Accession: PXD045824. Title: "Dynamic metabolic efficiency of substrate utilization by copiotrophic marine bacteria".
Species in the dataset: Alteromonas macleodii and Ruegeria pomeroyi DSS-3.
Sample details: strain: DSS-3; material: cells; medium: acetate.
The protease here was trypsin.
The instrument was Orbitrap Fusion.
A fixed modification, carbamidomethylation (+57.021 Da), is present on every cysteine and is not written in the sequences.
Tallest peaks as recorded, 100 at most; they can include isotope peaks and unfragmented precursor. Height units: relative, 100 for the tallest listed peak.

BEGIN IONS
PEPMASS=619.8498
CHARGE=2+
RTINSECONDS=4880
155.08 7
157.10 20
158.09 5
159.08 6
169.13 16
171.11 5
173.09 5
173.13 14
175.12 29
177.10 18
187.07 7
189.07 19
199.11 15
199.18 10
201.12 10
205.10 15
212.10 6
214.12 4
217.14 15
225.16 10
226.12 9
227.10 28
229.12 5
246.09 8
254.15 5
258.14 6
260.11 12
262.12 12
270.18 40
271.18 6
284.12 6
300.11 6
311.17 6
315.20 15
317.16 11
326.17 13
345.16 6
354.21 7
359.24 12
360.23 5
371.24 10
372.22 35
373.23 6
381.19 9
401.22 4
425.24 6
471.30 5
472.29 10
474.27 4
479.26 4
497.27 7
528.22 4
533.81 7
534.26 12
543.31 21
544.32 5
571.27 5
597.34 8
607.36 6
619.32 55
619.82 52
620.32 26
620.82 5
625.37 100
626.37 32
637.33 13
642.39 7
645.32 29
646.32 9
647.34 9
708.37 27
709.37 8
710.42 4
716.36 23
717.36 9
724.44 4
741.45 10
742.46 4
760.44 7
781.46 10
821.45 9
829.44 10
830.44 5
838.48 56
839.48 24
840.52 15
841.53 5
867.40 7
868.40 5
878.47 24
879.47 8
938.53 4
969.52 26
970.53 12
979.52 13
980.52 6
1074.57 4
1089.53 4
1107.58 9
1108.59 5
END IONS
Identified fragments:
b2	157.10
y2-17	201.12
int GGV	214.12
int GPA	226.12
int MGG	246.09
int GVP	254.15
b3	270.18
b3+i	271.18
int GGVP	311.17
y3	315.20
int MGGV	345.16
y4-18	354.21
y4	372.22
a4	373.23
b4	401.22
y5	471.30
int PGVGPA	479.26
y7	625.37
y7+i	626.37
y8	724.44
y9	781.46
y10-17	821.45
y10	838.48
y10+i	839.48
y11	969.52
y11+i	970.53
b13-18	1074.57
Possible sequences:
- GVLMGGVPGVGPAK	very strong, 99%
PTMs: none
Elemental formula: C55H95N15O15S
Mass error: -0.2 ppm
Backbone bonds with an ion: 9 of 13
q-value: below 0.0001
Species: Ruegeria pomeroyi
Observed mass: 1237.685 Da
Order taken from the database: G1-V2, P8-G9, P12-K14
Likely interfering peptide: MGATGLAYDIAR (2+), giving y1 175.12, b2 189.07, b3 260.11, y3 359.24, y4 474.27, y5 637.33, y6 708.37, y8 878.47, y9 979.52, y11 1107.58